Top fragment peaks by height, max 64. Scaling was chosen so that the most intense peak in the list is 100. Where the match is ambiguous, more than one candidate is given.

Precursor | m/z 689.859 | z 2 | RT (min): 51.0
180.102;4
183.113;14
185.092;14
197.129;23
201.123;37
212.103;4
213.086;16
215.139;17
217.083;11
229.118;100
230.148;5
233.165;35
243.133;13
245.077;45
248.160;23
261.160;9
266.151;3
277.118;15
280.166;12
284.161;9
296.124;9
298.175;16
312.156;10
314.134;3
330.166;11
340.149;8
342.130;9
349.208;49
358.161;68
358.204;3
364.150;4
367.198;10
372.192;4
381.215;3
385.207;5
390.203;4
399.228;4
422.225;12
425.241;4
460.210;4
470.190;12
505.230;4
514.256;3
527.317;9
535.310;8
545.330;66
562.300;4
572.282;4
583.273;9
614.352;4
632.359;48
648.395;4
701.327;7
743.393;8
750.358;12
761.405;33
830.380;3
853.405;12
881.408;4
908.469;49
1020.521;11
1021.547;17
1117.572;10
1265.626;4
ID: IDELFESPVTTK (near certain, 99%)
PTMs: none | Calculated mass: 1377.7028 Da | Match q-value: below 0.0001 | Protein match: Uncharacterized protein (LMXM_17_0010, E9ARC2) | Protein positions: 358-369 | Taxon: Leishmania mexicana
Explained peaks:
185.092 → SP internal
197.129 → PV internal
201.123 → a2
215.139 → EL-CO internal
217.083 → ES internal
229.118 → b2
230.148 → y2-H2O
243.133 → EL internal
245.077 → DE internal
248.160 → y2
266.151 → SPV-H2O internal
277.118 → FE internal
280.166 → PVT-H2O internal
284.161 → SPV internal
296.124 → ESP-H2O internal
298.175 → PVT internal
314.134 → ESP internal
330.166 → a3
340.149 → b3-H2O
349.208 → y3
358.161 → b3
364.150 → FES internal
372.192 → ELF-H2O internal
385.207 → SPVT internal
390.203 → ELF internal
505.230 → DELF internal
527.317 → y5-H2O
545.330 → y5
614.352 → y6-H2O
632.359 → y6
743.393 → y7-H2O
761.405 → y7
908.469 → y8
1021.547 → y9
1265.626 → y11
Another precursor seems to contribute: FIPDEQLLSSTK (2+), giving b2 261.160, y4 422.225, y5 535.310, y6 648.395, y9 1020.521, y10 1117.572

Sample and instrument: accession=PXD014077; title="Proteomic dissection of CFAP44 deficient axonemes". The sample is from Leishmania mexicana MHOM/GT/2001/U1103. The sample: strain: MHOM/GT/2001/U1103 Cas9 T7; material: flagellar skeletons (axonemes) of promastigotes; genotype: parental (Cas9 T7); extract: detergent- and salt-insoluble flagellar skeleton fraction. Digestion: trypsin. Fragmentation was carried out by HCD, with Q Exactive as the instrument.